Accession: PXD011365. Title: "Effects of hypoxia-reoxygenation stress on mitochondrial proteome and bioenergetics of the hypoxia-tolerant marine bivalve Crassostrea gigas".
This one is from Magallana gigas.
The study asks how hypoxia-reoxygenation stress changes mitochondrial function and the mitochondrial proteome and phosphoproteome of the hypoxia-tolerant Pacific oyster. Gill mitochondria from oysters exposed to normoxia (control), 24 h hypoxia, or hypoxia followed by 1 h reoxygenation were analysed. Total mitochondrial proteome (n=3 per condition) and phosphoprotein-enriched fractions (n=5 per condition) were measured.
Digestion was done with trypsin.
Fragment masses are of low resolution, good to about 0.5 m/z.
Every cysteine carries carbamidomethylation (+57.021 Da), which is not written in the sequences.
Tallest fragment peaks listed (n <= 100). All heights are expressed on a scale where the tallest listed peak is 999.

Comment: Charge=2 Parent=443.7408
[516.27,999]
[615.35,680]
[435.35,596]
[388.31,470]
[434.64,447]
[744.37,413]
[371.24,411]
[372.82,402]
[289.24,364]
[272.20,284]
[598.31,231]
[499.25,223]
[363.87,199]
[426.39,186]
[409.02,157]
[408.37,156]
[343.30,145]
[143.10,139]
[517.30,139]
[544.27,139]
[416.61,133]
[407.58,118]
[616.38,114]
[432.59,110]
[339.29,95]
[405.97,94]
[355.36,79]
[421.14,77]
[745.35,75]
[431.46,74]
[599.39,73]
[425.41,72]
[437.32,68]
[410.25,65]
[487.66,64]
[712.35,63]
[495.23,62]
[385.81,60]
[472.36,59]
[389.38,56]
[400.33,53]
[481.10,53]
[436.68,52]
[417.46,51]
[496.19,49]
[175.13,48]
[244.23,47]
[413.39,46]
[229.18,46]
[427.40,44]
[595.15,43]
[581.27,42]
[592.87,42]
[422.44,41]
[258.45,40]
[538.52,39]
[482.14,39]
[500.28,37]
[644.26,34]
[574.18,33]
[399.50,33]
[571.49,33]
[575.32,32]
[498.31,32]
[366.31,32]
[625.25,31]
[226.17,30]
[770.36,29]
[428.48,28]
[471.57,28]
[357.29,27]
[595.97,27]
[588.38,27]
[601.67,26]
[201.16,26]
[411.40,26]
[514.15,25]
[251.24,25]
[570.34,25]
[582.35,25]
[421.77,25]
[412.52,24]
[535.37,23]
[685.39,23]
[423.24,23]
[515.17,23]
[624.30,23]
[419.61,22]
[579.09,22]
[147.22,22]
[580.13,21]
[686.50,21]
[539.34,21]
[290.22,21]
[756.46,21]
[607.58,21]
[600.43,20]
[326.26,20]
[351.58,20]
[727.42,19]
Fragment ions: y1 at 175.13 | y2 at 289.24 | y3 at 388.31 | y4 at 516.27 | y5 at 615.35 | y6 at 744.37 | y6++ at 372.82 | y7++ at 408.37 | b2 at 143.10 | b3 at 272.20 | b4 at 371.24 | b5 at 499.25 | b6 at 598.31 | b7 at 712.35 | y6-NH3 at 727.42 | y6-H2O++ at 363.87 | b6-NH3 at 581.27 | a3 at 244.23 | prec-H2O++ at 434.64 | y3 iso1 at 389.38 | b5 iso1 at 500.28 | y4 iso1 at 517.30 | b6 iso1 at 599.39 | y5 iso1 at 616.38 | y6 iso1 at 745.35
Suggested sequence: AAEVQVNR (confidence 99%)
Modified residues: none; Mass error: +0.2 ppm; Intensity explained: 60%; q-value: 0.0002; Residues the ladder does not order: none